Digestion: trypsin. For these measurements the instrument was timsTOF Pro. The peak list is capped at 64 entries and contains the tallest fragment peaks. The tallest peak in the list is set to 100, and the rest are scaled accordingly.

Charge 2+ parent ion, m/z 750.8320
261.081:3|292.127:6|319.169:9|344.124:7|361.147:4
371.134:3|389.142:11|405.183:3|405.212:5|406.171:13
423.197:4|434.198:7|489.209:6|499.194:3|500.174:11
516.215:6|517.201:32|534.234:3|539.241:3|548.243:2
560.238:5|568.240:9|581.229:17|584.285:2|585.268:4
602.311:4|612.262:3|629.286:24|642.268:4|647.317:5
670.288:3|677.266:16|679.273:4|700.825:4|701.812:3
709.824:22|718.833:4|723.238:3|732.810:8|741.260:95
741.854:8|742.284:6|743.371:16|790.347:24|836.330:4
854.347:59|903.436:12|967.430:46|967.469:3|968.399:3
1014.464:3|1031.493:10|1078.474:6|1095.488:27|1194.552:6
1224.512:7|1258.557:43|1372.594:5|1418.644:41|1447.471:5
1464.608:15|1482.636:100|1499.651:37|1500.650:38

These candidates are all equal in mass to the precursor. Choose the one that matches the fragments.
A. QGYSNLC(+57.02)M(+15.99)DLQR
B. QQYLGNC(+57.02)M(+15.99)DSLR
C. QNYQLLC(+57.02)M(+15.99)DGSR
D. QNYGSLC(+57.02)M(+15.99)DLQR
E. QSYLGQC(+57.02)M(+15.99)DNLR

Answer: C

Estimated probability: 0.99
Ion assignments: 741.260: y6; 854.347: y7; 967.430: y8; 1258.557: y10; 1500.650: prec; 517.201: b4-NH3; 1095.488: y9; 790.347: y7-CH4SO; 581.229: y5; 677.266: y6-CH4SO; 743.371: b6-NH3; 406.171: b3; 903.436: y8-CH4SO; 389.142: b3-NH3; 1031.493: y9-CH4SO; 319.169: y3; 434.198: y4; 1078.474: y9-NH3; 516.215: b4-H2O; 292.127: internal YQ; 1194.552: y10-CH4SO; 405.212: internal YQL; 1372.594: y11; 647.317: b5; 836.330: y7-H2O; 718.833: prec-CH4SO 2+; 534.234: b4; 371.134: y6 2+; 539.241: y9-H2O 2+; 548.243: y9 2+